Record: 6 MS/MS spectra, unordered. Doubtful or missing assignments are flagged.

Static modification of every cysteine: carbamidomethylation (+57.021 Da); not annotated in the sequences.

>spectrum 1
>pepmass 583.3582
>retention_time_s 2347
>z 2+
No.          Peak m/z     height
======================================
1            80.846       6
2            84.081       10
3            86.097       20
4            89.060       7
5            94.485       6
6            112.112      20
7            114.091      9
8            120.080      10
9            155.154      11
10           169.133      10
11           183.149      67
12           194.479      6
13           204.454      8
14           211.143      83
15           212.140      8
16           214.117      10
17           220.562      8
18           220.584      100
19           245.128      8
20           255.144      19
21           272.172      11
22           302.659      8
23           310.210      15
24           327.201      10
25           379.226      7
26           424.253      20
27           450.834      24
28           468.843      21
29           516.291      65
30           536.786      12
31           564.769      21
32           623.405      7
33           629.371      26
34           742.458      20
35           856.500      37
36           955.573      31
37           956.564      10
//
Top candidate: (+26.02)-LAVNLIPFPR, 0.90
Calculated monoisotopic mass: 1164.7019 Da | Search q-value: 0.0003 | Protein's organism: Plasmodium falciparum
Fragment annotation: 272.172 y2; 516.291 y4; 629.371 y5; 742.458 y6; 856.500 y7; 955.573 y8; 211.143 b2; 310.210 b3; 424.253 b4; 255.144 y2-NH3; 112.112 a1; 183.149 a2; 214.117 VN internal; 245.128 PF internal; 327.201 VNL internal; 86.097 imm(L/I); 120.080 imm(F)

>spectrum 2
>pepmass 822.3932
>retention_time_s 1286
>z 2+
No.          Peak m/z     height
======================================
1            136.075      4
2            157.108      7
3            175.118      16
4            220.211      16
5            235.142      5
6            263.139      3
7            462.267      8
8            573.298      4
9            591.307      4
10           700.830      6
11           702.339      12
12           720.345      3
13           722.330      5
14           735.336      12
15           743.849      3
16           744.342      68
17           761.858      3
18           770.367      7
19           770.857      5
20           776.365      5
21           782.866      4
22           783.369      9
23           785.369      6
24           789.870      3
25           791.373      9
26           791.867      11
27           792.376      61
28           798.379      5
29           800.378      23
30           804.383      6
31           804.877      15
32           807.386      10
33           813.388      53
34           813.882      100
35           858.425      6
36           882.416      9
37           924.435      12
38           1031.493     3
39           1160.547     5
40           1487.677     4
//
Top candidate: unidentified

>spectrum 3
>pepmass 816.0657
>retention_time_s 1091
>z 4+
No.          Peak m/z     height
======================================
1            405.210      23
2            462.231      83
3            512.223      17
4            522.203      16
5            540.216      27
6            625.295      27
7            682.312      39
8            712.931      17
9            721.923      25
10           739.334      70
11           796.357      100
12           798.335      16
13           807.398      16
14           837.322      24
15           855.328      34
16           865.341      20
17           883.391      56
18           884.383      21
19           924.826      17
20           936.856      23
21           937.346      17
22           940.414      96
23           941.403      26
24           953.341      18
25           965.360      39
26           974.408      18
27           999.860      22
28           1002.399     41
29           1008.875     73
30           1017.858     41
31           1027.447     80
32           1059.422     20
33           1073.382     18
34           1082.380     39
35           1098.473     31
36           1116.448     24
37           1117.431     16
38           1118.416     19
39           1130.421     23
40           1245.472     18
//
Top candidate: unknown

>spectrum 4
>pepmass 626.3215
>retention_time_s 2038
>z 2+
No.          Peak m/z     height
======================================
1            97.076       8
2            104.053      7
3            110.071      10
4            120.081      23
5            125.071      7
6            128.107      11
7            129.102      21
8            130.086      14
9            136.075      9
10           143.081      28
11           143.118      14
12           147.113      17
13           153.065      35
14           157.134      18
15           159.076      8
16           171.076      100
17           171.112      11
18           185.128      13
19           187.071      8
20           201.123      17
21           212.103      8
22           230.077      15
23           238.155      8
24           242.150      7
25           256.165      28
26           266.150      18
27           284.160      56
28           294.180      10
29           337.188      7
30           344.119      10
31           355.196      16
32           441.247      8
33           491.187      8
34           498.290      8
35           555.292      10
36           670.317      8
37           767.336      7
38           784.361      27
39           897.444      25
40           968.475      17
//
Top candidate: (+42.01)-AGLALNDNFFK, 0.85
Calculated monoisotopic mass: 1250.6295 Da | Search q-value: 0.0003 | Protein's organism: Plasmodium falciparum
Fragment annotation: 147.113 y1; 294.180 y2; 441.247 y3; 555.292 y4; 670.317 y5; 784.361 y6; 897.444 y7; 968.475 y8; 171.076 b2; 284.160 b3; 355.196 b4; 129.102 y1-H2O; 130.086 y1-NH3; 767.336 y6-NH3; 153.065 b2-H2O; 266.150 b3-H2O; 337.188 b4-H2O; 143.081 a2; 256.165 a3; 143.118 GL-CO internal; 157.134 LA-CO internal; 171.112 GL internal; 185.128 LA internal; 230.077 ND internal; 242.150 GLA internal; 344.119 NDN internal; 491.187 NDNF internal; 120.081 imm(F)

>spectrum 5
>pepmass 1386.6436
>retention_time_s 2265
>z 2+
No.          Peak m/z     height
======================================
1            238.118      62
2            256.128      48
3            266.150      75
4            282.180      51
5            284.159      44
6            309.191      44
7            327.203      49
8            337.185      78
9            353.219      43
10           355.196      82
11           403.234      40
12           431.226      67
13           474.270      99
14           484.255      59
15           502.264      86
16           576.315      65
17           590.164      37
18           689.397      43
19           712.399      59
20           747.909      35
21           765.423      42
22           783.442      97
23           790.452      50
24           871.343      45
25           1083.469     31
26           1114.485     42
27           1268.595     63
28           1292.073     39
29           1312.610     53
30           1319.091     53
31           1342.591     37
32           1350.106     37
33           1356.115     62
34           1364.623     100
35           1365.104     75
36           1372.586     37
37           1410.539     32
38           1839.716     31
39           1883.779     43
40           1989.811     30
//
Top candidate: APSVFPLAPCCGDTPSSTVTLGCLVK plus a potassium ion in place of a proton (+37.956 Da), site not determined, 0.40
Fragment annotation: 576.315 y5; 689.397 y6; 790.452 y7; 1989.811 y18; 256.128 b3; 355.196 b4; 502.264 b5; 712.399 b7; 783.442 b8; 1410.539 b13; 1883.779 b18; 1342.591 y25-NH3²⁺; 238.118 b3-H2O; 337.185 b4-H2O; 484.255 b5-H2O; 765.423 b8-H2O; 327.203 a4; 474.270 a5; 266.150 PSV-H2O internal; 282.180 PLA internal; 284.159 PSV internal; 431.226 PSVF internal

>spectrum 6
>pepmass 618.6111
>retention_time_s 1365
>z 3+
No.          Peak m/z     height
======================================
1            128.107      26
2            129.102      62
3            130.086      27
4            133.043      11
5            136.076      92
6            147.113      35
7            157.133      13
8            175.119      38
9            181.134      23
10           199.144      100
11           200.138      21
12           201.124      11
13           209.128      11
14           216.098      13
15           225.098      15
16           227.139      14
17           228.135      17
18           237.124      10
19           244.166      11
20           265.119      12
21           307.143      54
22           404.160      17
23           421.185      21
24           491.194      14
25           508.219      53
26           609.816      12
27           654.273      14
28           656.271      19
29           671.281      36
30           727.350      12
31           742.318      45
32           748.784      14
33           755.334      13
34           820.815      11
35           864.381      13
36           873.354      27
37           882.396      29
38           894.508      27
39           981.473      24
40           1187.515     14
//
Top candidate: (+42.01)-ALDTSHTNVMAYSNCK, 0.85
Calculated monoisotopic mass: 1852.8084 Da | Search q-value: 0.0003 | Protein's organism: Plasmodium falciparum
Fragment annotation: 147.113 y1; 307.143 y2; 421.185 y3; 508.219 y4; 671.281 y5; 742.318 y6; 873.354 y7; 1187.515 y10; 227.139 b2; 882.396 b8; 981.473 b9; 129.102 y1-H2O; 130.086 y1-NH3; 404.160 y3-NH3; 491.194 y4-NH3; 654.273 y11-NH3²⁺; 209.128 b2-H2O; 864.381 b8-H2O; 199.144 a2; 216.098 TN internal; 225.098 SH internal; 133.043 imm(C(cam)); 136.076 imm(Y)

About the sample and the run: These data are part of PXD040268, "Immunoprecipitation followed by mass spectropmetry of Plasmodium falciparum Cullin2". Taxonomy: Plasmodium falciparum 3D7. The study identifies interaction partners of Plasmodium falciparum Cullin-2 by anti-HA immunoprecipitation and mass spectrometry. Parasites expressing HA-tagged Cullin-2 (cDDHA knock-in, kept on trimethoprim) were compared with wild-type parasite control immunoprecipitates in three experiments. The sample: material: asexual blood-stage parasites (saponin-isolated); genotype: PfCullin-2-cDDHA knock-in (HA-tagged); treatment: bait PfCullin-2-HA; extract: anti-HA immunoprecipitate. Protease: trypsin. MS2 spectra: HCD, acquired on Q Exactive HF.